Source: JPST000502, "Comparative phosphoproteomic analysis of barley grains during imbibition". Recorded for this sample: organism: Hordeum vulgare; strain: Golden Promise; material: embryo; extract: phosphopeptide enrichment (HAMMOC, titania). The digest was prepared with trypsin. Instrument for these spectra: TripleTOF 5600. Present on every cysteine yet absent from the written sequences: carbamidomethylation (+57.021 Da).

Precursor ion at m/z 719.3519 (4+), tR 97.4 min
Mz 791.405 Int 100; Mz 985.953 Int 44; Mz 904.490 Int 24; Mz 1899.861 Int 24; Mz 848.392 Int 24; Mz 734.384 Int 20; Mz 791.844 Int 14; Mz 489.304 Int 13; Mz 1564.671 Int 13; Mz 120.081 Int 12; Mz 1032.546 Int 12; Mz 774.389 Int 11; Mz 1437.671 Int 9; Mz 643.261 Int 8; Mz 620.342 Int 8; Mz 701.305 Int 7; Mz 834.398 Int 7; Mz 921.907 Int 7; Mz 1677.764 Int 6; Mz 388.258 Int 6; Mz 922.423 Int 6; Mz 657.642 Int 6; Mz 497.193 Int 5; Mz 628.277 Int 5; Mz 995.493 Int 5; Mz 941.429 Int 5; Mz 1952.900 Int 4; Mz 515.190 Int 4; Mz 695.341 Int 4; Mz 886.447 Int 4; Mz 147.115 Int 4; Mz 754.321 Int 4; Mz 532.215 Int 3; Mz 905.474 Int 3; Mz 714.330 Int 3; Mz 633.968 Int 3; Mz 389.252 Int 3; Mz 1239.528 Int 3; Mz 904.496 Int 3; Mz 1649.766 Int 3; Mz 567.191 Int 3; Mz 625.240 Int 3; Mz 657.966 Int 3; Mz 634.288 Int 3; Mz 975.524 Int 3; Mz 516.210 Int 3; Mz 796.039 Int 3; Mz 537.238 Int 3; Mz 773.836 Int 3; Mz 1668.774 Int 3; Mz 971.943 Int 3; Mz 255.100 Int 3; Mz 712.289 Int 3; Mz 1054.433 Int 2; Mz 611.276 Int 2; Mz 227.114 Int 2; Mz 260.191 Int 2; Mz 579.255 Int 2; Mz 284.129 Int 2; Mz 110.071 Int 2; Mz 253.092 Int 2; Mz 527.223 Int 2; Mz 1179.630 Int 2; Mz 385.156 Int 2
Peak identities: y1 +K = 147.12, y4 +GAI = 388.26, y5 +T = 489.30, y6 +M = 620.34, y7 +N = 734.38, y8 +G = 791.41, y9 +L = 904.49, y10 +A = 975.52, y11 +G = 1032.55, y12 +F = 1179.63, b7 = 712.29, b12 = 1239.53, b16++ = 791.84, b17++ +L = 848.39, b18++ +F = 921.91, b19 +G = 1899.86, b19+++ = 633.97, b20++ +A = 985.95, b20+++ = 657.64, b21+++ +L = 695.34, b22+++ +G = 714.33, b24+++ +NM = 796.04, y8-NH3 = 774.39, b3-H2O = 284.13, b6-H2O = 579.26, b12-H2O++ = 611.28, b15-H2O++ = 754.32, b16-H2O = 1564.67, b17-H2O = 1677.76, b19-H2O++ = 941.43, b20-H2O = 1952.90, int HD = 253.09, imm H = 110.07, imm F = 120.08
Best hit: ETAGTHDADRGQQGTGLFGALGNMTGAIK, high
Modifications: none | Elemental formula: C119H192N38O43S | Calculated monoisotopic mass: 2873.3726 Da | Mass error: +2.0 ppm | Bonds covered: 13 of 28 | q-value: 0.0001 | Residues the ladder does not order: E1-D7, A8-Q12, Q13-G16, G26-I28